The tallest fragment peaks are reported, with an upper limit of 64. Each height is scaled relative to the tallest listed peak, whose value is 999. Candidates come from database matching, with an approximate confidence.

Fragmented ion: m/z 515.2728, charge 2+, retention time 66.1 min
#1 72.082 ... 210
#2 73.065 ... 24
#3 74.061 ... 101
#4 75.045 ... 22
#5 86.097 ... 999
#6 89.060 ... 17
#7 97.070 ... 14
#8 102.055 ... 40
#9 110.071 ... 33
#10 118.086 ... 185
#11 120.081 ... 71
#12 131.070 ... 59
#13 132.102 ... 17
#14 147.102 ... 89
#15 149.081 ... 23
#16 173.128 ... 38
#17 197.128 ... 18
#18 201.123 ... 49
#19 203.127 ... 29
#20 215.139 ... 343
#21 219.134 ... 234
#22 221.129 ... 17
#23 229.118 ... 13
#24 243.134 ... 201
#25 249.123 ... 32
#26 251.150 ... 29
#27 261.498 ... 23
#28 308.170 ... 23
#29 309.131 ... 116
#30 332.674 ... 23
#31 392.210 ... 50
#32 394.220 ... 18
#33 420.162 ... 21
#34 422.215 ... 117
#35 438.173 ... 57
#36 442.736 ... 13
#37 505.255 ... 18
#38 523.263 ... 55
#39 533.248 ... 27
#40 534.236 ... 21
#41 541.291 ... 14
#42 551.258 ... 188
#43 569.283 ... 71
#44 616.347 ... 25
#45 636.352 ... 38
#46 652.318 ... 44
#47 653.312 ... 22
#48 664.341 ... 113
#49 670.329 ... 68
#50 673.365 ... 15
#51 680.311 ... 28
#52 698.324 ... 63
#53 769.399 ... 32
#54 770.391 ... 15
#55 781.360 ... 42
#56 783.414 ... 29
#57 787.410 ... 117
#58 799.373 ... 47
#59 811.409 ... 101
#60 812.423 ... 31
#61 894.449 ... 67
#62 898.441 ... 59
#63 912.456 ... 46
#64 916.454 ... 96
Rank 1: IENGHIFTV
Probability correct: 0.99
Other candidates: none
Chemical formula: C47H72N12O14; Error: +1.9 ppm; Intensity explained: 80%; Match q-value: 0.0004; Protein match: Cullin-3 (CUL3, Q13618); Protein's organism: Homo sapiens; Residues the ladder does not order: none
Matched peaks:
#1 72.082 ... 210 (V immonium)
#2 73.065 ... 24 (?)
#3 74.061 ... 101 (T immonium)
#4 75.045 ... 22 (?)
#5 86.097 ... 999 (L/I immonium)
#6 89.060 ... 17 (?)
#7 97.070 ... 14 (?)
#8 102.055 ... 40 (E immonium)
#9 110.071 ... 33 (H immonium)
#10 118.086 ... 185 (y(1))
#11 120.081 ... 71 (F immonium)
#12 131.070 ... 59 (?)
#13 132.102 ... 17 (?)
#14 147.102 ... 89 (?)
#15 149.081 ... 23 (?)
#16 173.128 ... 38 (?)
#17 197.128 ... 18 (?)
#18 201.123 ... 49 (y(2)-18)
#19 203.127 ... 29 (?)
#20 215.139 ... 343 (a(2))
#21 219.134 ... 234 (y(2))
#22 221.129 ... 17 (internal FT-28)
#23 229.118 ... 13 (?)
#24 243.134 ... 201 (b(2))
#25 249.123 ... 32 (internal FT)
#26 251.150 ... 29 (internal HI)
#27 261.498 ... 23 (?)
#28 308.170 ... 23 (internal GHI)
#29 309.131 ... 116 (internal NGH)
#30 332.674 ... 23 (b(6)^2+)
#31 392.210 ... 50 (?)
#32 394.220 ... 18 (?)
#33 420.162 ... 21 (?)
#34 422.215 ... 117 (internal NGHI)
#35 438.173 ... 57 (internal ENGH)
#36 442.736 ... 13 (?)
#37 505.255 ... 18 (?)
#38 523.263 ... 55 (a(5))
#39 533.248 ... 27 (b(5)-18)
#40 534.236 ... 21 (b(5)-17)
#41 541.291 ... 14 (?)
#42 551.258 ... 188 (b(5))
#43 569.283 ... 71 (?)
#44 616.347 ... 25 (y(5))
#45 636.352 ... 38 (?)
#46 652.318 ... 44 (?)
#47 653.312 ... 22 (?)
#48 664.341 ... 113 (b(6))
#49 670.329 ... 68 (?)
#50 673.365 ... 15 (y(6))
#51 680.311 ... 28 (?)
#52 698.324 ... 63 (?)
#53 769.399 ... 32 (y(7)-18)
#54 770.391 ... 15 (y(7)-17)
#55 781.360 ... 42 (?)
#56 783.414 ... 29 (a(7))
#57 787.410 ... 117 (y(7))
#58 799.373 ... 47 (?)
#59 811.409 ... 101 (b(7))
#60 812.423 ... 31 (?)
#61 894.449 ... 67 (b(8)-18)
#62 898.441 ... 59 (y(8)-18)
#63 912.456 ... 46 (b(8))
#64 916.454 ... 96 (y(8))

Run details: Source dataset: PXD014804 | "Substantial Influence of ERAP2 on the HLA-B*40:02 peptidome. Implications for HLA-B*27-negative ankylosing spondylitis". The material is from Homo sapiens. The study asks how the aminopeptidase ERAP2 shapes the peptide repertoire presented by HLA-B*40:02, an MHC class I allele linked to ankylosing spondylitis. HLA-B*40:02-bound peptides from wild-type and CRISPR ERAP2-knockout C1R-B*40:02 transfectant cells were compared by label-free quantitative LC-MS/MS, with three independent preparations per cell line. Experimental condition: strain: HMy2.C1R transfected with HLA-B*40:02; material: B lymphoblastoid cells; extract: HLA class I-bound peptides (W6/32 immunoaffinity, acid elution). The samples were not digested with a protease. Note that the data were acquired on Q Exactive with HCD fragmentation.